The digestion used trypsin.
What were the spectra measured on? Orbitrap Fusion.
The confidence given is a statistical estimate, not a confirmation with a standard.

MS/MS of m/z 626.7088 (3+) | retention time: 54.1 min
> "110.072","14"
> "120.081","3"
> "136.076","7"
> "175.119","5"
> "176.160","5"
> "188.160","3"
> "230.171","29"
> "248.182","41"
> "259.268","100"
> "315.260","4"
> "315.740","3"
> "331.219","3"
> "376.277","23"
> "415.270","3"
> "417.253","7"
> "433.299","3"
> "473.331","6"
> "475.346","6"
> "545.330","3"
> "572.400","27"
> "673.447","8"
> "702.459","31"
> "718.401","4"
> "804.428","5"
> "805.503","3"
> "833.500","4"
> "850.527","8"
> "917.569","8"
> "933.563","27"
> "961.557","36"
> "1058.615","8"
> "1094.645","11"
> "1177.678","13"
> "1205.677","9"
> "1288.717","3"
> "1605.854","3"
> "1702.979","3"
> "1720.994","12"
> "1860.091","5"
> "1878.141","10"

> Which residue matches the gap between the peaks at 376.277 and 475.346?
A gap of 99.069 fits valine (V), residue mass 99.068.

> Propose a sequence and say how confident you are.
[TMT6plex]-K[TMT6plex]DMQPFTPVK[TMT6plex] (0.99)

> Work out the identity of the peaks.
b4: 961.56
b2: 702.46
tag ion: 230.17
a4: 933.56
y3: 572.40
y1: 376.28
a6: 1177.68
b6: 1205.68
y4: 673.45
b5: 1058.62
y6: 917.57
b3^2+: 417.25
y2: 475.35
b3: 833.50
b7-H2O: 1288.72
a3: 805.50
immonium F: 120.08

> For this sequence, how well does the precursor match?
Theoretical m/z 626.7091; mass error -0.4 ppm.

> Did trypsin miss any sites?
1 altogether: after K1.